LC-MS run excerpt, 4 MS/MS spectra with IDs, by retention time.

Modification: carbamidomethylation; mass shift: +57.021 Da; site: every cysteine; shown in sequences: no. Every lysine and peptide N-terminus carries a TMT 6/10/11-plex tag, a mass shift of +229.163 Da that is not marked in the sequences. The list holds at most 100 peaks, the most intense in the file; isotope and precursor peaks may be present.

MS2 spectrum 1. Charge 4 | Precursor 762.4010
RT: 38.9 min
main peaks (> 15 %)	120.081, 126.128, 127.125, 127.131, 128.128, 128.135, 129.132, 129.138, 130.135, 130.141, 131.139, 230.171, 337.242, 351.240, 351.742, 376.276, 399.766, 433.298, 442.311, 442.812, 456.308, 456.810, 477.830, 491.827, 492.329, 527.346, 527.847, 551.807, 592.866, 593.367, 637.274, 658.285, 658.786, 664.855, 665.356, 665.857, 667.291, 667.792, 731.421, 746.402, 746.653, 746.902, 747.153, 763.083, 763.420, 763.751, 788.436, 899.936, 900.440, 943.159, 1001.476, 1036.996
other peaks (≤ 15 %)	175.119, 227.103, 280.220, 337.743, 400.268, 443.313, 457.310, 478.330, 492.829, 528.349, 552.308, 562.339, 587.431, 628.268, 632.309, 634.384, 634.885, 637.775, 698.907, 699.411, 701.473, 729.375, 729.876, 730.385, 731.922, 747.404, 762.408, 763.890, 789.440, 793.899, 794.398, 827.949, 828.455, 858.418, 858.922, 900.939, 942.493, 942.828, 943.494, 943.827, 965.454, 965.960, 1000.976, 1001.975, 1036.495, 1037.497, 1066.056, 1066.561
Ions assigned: 126.128 = reporter | 127.125 = reporter | 127.131 = reporter | 128.128 = reporter | 128.135 = reporter | 129.132 = reporter | 129.138 = reporter | 130.135 = reporter | 130.141 = reporter | 131.139 = reporter | 227.103 = int(EP) | 230.171 = whole tag | 351.240 = b2²⁺ | 351.742 = b2²⁺ iso1 | 376.276 = y1 | 399.766 = b3²⁺ | 400.268 = b3²⁺ iso1 | 433.298 = y2 | 456.308 = b4²⁺ | 456.810 = b4²⁺ iso1 | 457.310 = b4²⁺ iso2 | 491.827 = b5²⁺ | 492.329 = b5²⁺ iso1 | 492.829 = b5²⁺ iso2 | 527.346 = b6²⁺ | 527.847 = b6²⁺ iso1 | 528.349 = b6²⁺ iso2 | 551.807 = y8²⁺ | 552.308 = y8²⁺ iso1 | 562.339 = y3 | 587.431 = b1 | 592.866 = b7²⁺ | 593.367 = b7²⁺ iso1 | 664.855 = y10²⁺ | 665.356 = y10²⁺ iso1 | 665.857 = y10²⁺ iso2 | 701.473 = b2 | 729.375 = y11²⁺ | 729.876 = y11²⁺ iso1 | 746.402 = parent-CH4SO⁴⁺ | 746.653 = parent-CH4SO⁴⁺ iso1 | 746.902 = parent-CH4SO⁴⁺ iso2 | 747.153 = parent-CH4SO⁴⁺ iso3 | 788.436 = y5 | 789.440 = y5 iso1 | 793.899 = y12²⁺ | 794.398 = y12²⁺ iso1 | 858.418 = y13²⁺ | 858.922 = y13²⁺ iso1
Top hit: KNPLAAMM(ox)EEEPESARPEEGK
P(correct): 95%
Modifications: oxidation on M8
Formula: C121[13C]12H219N30[15N]3O43S2
Calculated mass: 3045.5720 Da
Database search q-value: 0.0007
Species: Mus musculus

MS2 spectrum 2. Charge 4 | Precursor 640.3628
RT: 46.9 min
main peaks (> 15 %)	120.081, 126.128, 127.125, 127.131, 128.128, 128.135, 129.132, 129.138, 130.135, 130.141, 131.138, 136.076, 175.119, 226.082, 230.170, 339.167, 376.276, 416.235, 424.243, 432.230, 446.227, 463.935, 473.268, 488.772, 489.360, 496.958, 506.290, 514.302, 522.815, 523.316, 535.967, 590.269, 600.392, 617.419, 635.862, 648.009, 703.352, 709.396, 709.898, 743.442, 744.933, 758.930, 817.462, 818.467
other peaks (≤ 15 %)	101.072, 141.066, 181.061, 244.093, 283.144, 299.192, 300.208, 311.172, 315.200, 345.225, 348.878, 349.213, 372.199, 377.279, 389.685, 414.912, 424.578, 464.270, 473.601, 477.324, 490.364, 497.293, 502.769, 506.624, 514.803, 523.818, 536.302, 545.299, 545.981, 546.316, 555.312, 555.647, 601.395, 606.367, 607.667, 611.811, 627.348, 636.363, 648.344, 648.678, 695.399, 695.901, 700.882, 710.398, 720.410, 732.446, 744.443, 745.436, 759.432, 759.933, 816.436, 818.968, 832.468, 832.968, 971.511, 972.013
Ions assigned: 101.072 = imm(Q) | 120.081 = imm(F) | 126.128 = reporter | 127.125 = reporter | 127.131 = reporter | 128.128 = reporter | 128.135 = reporter | 129.132 = reporter | 129.138 = reporter | 130.135 = reporter | 130.141 = reporter | 131.138 = reporter | 136.076 = imm(Y) | 230.170 = whole tag | 244.093 = int(DQ) | 348.878 = b5³⁺ | 349.213 = b5³⁺ iso1 | 376.276 = y1 | 377.279 = y1 iso1 | 416.235 = b2 | 424.243 = b7³⁺ | 424.578 = b7³⁺ iso1 | 473.268 = b8³⁺ | 473.601 = b8³⁺ iso1 | 489.360 = y2 | 490.364 = y2 iso1 | 506.290 = b9³⁺ | 506.624 = b9³⁺ iso1 | 514.302 = b5-NH3²⁺ | 514.803 = b5-NH3²⁺ iso1 | 522.815 = b5²⁺ | 523.316 = b5²⁺ iso1 | 523.818 = b5²⁺ iso2 | 555.312 = b10³⁺ | 555.647 = b10³⁺ iso1 | 600.392 = y3-NH3 | 601.395 = y3-NH3 iso1 | 617.419 = y3 | 627.348 = b7-NH3²⁺ | 635.862 = b7²⁺ | 636.363 = b7²⁺ iso1 | 648.009 = b12³⁺ | 648.344 = b12³⁺ iso1 | 648.678 = b12³⁺ iso2 | 700.882 = b8-NH3²⁺ | 709.396 = b8²⁺ | 709.898 = b8²⁺ iso1 | 710.398 = b8²⁺ iso2 | 732.446 = y4 | 758.930 = b9²⁺ | 759.432 = b9²⁺ iso1 | 759.933 = b9²⁺ iso2 | 832.468 = b10²⁺ | 832.968 = b10²⁺ iso1 | 971.511 = b12²⁺ | 972.013 = b12²⁺ iso1
Top hit: ADKRDPEFVFYDQLK
P(correct): 99%
Modifications: only the fixed ones
Formula: C110[13C]12H187N24[15N]3O32
Calculated mass: 2557.4149 Da
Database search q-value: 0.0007
Species: Mus musculus

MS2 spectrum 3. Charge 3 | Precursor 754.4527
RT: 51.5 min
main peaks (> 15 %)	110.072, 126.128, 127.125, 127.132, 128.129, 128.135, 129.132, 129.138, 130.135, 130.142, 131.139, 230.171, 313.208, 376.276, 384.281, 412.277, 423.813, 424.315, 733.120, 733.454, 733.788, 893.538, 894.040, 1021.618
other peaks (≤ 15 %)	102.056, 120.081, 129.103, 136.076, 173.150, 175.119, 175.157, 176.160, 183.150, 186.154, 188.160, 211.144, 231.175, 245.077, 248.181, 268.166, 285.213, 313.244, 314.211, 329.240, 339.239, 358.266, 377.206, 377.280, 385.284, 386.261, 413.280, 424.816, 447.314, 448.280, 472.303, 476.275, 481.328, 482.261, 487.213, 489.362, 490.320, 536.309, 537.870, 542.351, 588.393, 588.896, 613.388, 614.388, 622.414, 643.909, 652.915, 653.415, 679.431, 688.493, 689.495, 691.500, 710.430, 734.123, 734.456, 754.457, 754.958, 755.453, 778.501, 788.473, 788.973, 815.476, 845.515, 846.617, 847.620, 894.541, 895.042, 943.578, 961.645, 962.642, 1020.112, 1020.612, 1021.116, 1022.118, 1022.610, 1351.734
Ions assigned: 102.056 = imm(E) | 126.128 = reporter | 127.125 = reporter | 127.132 = reporter | 128.129 = reporter | 128.135 = reporter | 129.132 = reporter | 129.138 = reporter | 130.135 = reporter | 130.142 = reporter | 131.139 = reporter | 230.171 = whole tag | 231.175 = whole tag iso1 | 268.166 = int(PLG) | 358.266 = y1-H2O | 376.276 = y1 | 377.206 = b1 | 377.280 = y1 iso1 | 412.277 = b2-CH4SO | 413.280 = b2-CH4SO iso1 | 423.813 = y3²⁺ | 424.315 = y3²⁺ iso1 | 424.816 = y3²⁺ iso2 | 448.280 = a2 | 476.275 = b2 | 481.328 = y4²⁺ | 482.261 = int(PLGVD) | 489.362 = y2 | 537.870 = y5²⁺ | 588.393 = y6²⁺ | 588.896 = y6²⁺ iso1 | 622.414 = b4-CH4SO | 643.909 = y7-H2O²⁺ | 652.915 = y7²⁺ | 653.415 = y7²⁺ iso1 | 679.431 = b5-CH4SO | 710.430 = y8²⁺ | 733.120 = parent-CH4SO³⁺ | 733.454 = parent-CH4SO³⁺ iso1 | 733.788 = parent-CH4SO³⁺ iso2 | 734.123 = parent-CH4SO³⁺ iso3 | 754.457 = parent³⁺ | 778.501 = b6-CH4SO | 788.473 = y10²⁺ | 788.973 = y10²⁺ iso1 | 846.617 = y3 | 847.620 = y3 iso1 | 893.538 = y12²⁺ | 894.040 = y12²⁺ iso1 | 894.541 = y12²⁺ iso2 | 895.042 = y12²⁺ iso3 | 961.645 = y4 | 962.642 = y4 iso1 | 1351.734 = b11-CH4SO
Top hit: M(ox)VPLGVDETIDKLK
P(correct): 99%
Modifications: oxidation on M1
Formula: C93[13C]12H180N19[15N]3O29S
Calculated mass: 2260.3321 Da
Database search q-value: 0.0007
Species: Mus musculus

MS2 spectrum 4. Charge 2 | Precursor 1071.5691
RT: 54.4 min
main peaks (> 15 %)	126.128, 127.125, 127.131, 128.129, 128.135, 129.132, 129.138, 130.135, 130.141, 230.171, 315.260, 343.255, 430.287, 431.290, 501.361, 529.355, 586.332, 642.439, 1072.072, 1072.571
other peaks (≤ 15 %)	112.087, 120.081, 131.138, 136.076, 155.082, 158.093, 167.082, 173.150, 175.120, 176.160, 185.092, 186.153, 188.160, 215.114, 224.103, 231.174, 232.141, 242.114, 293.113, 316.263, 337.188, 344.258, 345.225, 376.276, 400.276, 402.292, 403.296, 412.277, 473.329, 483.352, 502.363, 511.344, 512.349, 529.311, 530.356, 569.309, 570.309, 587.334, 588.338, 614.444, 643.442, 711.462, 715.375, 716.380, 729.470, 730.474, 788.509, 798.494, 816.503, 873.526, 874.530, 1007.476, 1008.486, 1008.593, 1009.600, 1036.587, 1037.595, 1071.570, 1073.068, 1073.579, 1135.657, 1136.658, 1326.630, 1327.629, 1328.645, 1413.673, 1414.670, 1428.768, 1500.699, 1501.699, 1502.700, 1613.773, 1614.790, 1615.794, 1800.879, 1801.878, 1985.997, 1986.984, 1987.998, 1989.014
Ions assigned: 112.087 = imm(R-NH3) | 126.128 = reporter | 127.125 = reporter | 127.131 = reporter | 128.129 = reporter | 128.135 = reporter | 129.132 = reporter | 129.138 = reporter | 130.135 = reporter | 130.141 = reporter | 131.138 = reporter | 136.076 = imm(Y) | 155.082 = int(GP) | 158.093 = y1-NH3 | 167.082 = int(PS-H2O) | 175.120 = y1 | 185.092 = int(PS) | 215.114 = y2-NH3 | 224.103 = int(GPS-H2O) | 230.171 = whole tag | 231.174 = whole tag iso1 | 232.141 = y2 | 242.114 = int(GPS) | 293.113 = int(YE) | 315.260 = a1 | 316.263 = a1 iso1 | 343.255 = b1 | 344.258 = b1 iso1 | 345.225 = y3 | 402.292 = a2 | 403.296 = a2 iso1 | 412.277 = b2-H2O | 430.287 = b2 | 431.290 = b2 iso1 | 501.361 = a3 | 502.363 = a3 iso1 | 511.344 = b3-H2O | 512.349 = b3-H2O iso1 | 529.311 = y5 | 529.355 = b3 | 530.356 = b3 iso1 | 569.309 = y6-NH3 | 586.332 = y6 | 587.334 = y6 iso1 | 588.338 = y6 iso2 | 614.444 = a4 | 642.439 = b4 | 643.442 = b4 iso1 | 711.462 = b5-H2O | 715.375 = y7 | 716.380 = y7 iso1 | 729.470 = b5 | 730.474 = b5 iso1 | 788.509 = a6 | 798.494 = b6-H2O | 816.503 = b6 | 873.526 = b7 | 874.530 = b7 iso1 | 1007.476 = y9 | 1008.486 = y9 iso1 | 1008.593 = a8 | 1009.600 = a8 iso1 | 1036.587 = b8 | 1037.595 = b8 iso1 | 1071.570 = parent²⁺ | 1135.657 = b9 | 1136.658 = b9 iso1 | 1326.630 = y12 | 1327.629 = y12 iso1 | 1413.673 = y13 | 1414.670 = y13 iso1 | 1500.699 = y14 | 1501.699 = y14 iso1 | 1502.700 = y14 iso2 | 1613.773 = y15
Top hit: LSVLSSGYVYEEGPSLGR
P(correct): 99%
Modifications: only the fixed ones
Formula: C93[13C]4H153N22[15N]O31
Calculated mass: 2141.1207 Da
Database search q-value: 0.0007
Species: Mus musculus

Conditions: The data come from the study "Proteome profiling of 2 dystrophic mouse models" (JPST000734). Source organism: Mus musculus. The sample: strain: C57BL/6 background; material: tibialis anterior muscle; health: mixed: healthy and Duchenne muscular dystrophy models; time: 16 weeks of age; multiplexed genotypes: wild type, mdx, mdx52 (3 mice each); fraction: IEF fraction 57. Digestion protease: trypsin. Fragmentation: HCD; instrument: Q Exactive.